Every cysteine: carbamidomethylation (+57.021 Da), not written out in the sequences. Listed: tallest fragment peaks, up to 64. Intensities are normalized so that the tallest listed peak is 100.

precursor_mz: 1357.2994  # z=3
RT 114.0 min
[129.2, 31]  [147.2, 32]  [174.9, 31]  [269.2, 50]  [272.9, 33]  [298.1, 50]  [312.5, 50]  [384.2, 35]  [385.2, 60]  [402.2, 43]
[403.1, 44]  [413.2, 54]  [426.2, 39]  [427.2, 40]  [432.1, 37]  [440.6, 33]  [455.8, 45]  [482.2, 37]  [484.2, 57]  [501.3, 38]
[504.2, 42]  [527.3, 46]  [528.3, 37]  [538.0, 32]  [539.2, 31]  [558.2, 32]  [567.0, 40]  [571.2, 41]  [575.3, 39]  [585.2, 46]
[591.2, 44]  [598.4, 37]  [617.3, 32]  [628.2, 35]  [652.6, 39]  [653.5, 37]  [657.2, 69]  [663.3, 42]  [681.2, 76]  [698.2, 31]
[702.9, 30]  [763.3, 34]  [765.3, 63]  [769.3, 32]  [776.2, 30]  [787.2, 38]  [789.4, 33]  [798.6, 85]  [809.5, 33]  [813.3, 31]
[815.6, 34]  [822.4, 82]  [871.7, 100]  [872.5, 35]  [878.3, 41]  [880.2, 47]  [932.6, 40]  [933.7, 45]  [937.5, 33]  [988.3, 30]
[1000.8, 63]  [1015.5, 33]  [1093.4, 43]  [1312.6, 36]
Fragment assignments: 174.9: y1 +R; 432.1: y4 +SIG; 822.4: y7 +YLN; 1312.6: y12; 1093.4: y21^2; 591.2: b5; 763.3: b7 +TA; 878.3: b8 +D
Assignment: APM[Oxidation]M[Oxidation]QTADGQIEESYSISAGLDFPSVGPQHAYLNSIGR
Confidence: 90%
Modified residues: oxidation on M3 and oxidation on M4
Chemical formula: C175H269N47O61S2
Calculated monoisotopic mass: 4068.8833 Da
Precursor error: -1.7 ppm
Share of listed intensity explained: 13%
Bonds covered: 8 of 37
Observed mass: 4068.876 Da
Order not shown by the fragments: A1-Q5, T6-A7, G9-I17, S18-V26, G27-A31, Y32-N34, S35-G37

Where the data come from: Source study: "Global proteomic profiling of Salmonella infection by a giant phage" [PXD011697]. Material from Salmonella phage SPN3US was analysed. The sample: material: cells; medium: M9CA medium with glucose. The digesting enzyme was trypsin. The data come from Orbitrap Fusion Lumos. Expect fragment mass errors of up to 0.5 m/z.